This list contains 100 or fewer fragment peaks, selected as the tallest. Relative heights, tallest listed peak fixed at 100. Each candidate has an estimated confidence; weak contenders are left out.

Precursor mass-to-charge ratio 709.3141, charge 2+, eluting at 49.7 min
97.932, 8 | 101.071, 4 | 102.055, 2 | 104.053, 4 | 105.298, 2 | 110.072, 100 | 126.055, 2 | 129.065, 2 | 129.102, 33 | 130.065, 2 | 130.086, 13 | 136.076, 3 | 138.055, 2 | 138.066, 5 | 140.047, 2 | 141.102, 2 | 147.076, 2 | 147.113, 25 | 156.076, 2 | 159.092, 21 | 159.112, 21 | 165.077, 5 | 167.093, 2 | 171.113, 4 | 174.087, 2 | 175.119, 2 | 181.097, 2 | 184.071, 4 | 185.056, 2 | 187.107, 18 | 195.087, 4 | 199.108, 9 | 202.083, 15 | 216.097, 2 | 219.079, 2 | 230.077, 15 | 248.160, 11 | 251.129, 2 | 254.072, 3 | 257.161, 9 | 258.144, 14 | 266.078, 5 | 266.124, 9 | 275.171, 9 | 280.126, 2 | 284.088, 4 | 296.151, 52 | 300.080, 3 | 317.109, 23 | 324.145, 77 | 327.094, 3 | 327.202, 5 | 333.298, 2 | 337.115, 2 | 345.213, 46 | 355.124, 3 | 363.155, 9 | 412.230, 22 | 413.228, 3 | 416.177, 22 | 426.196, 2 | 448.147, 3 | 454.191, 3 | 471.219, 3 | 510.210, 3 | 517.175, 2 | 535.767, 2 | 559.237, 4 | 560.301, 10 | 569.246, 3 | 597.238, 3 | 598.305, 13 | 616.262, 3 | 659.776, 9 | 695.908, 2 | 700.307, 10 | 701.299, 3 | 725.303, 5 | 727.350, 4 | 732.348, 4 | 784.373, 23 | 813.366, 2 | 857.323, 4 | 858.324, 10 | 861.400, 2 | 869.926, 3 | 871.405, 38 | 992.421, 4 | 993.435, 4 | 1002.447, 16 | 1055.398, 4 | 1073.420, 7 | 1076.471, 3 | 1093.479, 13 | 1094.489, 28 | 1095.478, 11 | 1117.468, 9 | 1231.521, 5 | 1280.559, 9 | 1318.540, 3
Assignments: {"147.113": "y1 +K", "275.171": "y2 +Q", "412.230": "y3 +H", "598.305": "y4 +W", "727.350": "y5 +E", "784.373": "y6 +G", "871.405": "y7 +S", "1002.447": "y8 +M", "1117.468": "y9 +D", "559.237": "y9^2", "1231.521": "y10 +N", "616.262": "y10^2", "1318.540": "y11 +S", "659.776": "y11^2", "187.107": "b2 +VS", "416.177": "b4 +ND", "129.102": "y1-18", "130.086": "y1-17", "257.161": "y2-18", "258.144": "y2-17", "159.112": "a2", "700.307": "parent-18^2", "174.087": "internal SN-28", "184.071": "internal SN-18", "202.083": "internal SN", "219.079": "internal MS", "230.077": "internal ND", "266.124": "internal HQ", "296.151": "internal WH-28", "317.109": "internal SND", "324.145": "internal WH", "448.147": "internal SNDM", "510.210": "internal GEWH", "101.071": "immonium Q", "102.055": "immonium E", "104.053": "immonium M", "110.072": "immonium H", "159.092": "immonium W"}
Proposed peptide: VSNDMSGEWHQK
Confidence: 99%
Mods: none
Molecular formula: C59H88N18O21S
Calculated mass: 1416.6092 Da
Precursor mass error: +3.1 ppm
Intensity explained: 68%
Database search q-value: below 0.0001
Organism: Nematostella vectensis
Order taken from the database: none

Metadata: Derived from Nematostella vectensis. The study compares proteomes, especially toxin abundances, across life stages of the sea anemone Nematostella vectensis. Unfertilized eggs (4 replicates) were re-run separately from other stages to avoid carry-over of abundant adult toxins, and one adult female sample was re-run for comparability with the earlier dataset. Cleavage enzyme: trypsin. Acquired on Q Exactive with HCD.